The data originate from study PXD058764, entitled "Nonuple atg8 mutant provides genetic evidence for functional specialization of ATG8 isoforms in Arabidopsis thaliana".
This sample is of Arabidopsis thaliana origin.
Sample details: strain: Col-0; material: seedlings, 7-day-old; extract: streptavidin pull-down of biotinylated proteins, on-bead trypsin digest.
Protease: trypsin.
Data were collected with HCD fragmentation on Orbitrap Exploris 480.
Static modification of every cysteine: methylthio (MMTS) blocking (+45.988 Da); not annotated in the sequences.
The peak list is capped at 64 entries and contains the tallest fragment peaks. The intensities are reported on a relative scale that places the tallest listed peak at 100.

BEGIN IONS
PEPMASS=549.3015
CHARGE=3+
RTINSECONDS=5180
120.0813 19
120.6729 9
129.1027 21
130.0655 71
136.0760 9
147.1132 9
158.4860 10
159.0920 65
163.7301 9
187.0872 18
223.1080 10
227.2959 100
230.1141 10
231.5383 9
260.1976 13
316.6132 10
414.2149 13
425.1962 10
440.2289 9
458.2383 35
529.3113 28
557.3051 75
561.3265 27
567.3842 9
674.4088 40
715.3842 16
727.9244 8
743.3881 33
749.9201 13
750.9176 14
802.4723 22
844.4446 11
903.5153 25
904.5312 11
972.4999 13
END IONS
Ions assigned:
m/z 129.1027: y1-H2O
m/z 147.1132: y1
m/z 159.0920: imm(W)
m/z 230.1141: int TQ
m/z 260.1976: y2
m/z 440.2289: b4-H2O
m/z 458.2383: b4
m/z 529.3113: a5
m/z 557.3051: b5
m/z 561.3265: y5
m/z 674.4088: y6
m/z 743.3881: b6
m/z 802.4723: y7
m/z 844.4446: b7
m/z 903.5153: y8
m/z 972.4999: b8
Match: RAETVWTQIEATLK (secure)
Formula: C73H120N20O23; Monoisotopic mass: 1644.8835 Da; Intensity explained: 54%; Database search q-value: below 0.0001; Order not shown by the fragments: R1-T4, E10-T12